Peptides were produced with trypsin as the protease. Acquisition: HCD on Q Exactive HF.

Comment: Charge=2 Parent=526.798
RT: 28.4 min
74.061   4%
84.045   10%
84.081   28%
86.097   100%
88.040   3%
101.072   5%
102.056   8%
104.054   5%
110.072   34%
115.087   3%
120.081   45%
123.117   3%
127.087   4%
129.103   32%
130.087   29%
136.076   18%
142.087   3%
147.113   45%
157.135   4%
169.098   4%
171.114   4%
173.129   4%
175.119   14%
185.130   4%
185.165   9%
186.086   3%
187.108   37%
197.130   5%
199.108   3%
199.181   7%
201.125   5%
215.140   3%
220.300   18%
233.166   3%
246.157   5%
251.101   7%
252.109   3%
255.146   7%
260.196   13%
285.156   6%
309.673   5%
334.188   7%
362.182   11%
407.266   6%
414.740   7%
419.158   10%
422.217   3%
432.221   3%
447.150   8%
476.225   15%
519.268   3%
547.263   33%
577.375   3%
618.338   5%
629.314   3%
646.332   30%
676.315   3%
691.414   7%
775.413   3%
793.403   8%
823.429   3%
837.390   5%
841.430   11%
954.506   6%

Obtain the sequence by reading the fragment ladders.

Precursor m/z 526.798, charge 2+, neutral mass 1051.581 Da.

Stepping through the y ions from the C-terminus, beginning from water plus a proton (19.018):
y1 147.113: +128.095 = K
y2 260.196: +113.083 = L/I
y3 407.266: +147.070 = F
y5 577.375: +170.109 = a gap that fits A + V, or G + L/I (order open)
y6 691.414: +114.039 = N
From: last y ion; to: whole peptide (MH+); difference: 361.17 = an open gap

b ladder, read from the N-terminal end, beginning with a proton (1.007):
b? 362.182: +361.175 = an open gap
b? 476.225: +114.043 = N
b? 547.263: +71.038 = A
b? 646.332: +99.069 = V
b? 793.403: +147.071 = F
Gap between the last b ion and the whole peptide (MH+, less water): 241.18 = a gap that fits K + L/I (order open)

Putting the steps together: [gap 361.175]NAVFLK. This is not a full sequence. L is written for L/I.

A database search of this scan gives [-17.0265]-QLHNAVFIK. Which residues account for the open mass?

361.175: [-17.0265]-QLH, 361.175 by calculation
Calculated mass 1051.581 Da; observed 1051.581 Da.

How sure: 0.99
Fragment assignments: [(84.045, "a1"), (84.081, "imm. K-NH3"), (86.097, "imm. L/I"), (101.072, "imm. Q"), (110.072, "imm. H"), (120.081, "imm. F"), (129.103, "y1-H2O"), (130.087, "y1-NH3"), (147.113, "y1"), (171.114, "int. AV"), (186.086, "int. NA"), (197.130, "a2"), (252.109, "int. HN"), (260.196, "y2"), (285.156, "int. NAV"), (334.188, "a3"), (362.182, "b3"), (407.266, "y3"), (414.740, "y7 2+"), (422.217, "int. HNAV"), (432.221, "int. NAVF"), (476.225, "b4"), (519.268, "a5"), (547.263, "b5"), (577.375, "y5"), (618.338, "a6"), (646.332, "b6"), (691.414, "y6"), (793.403, "b7")]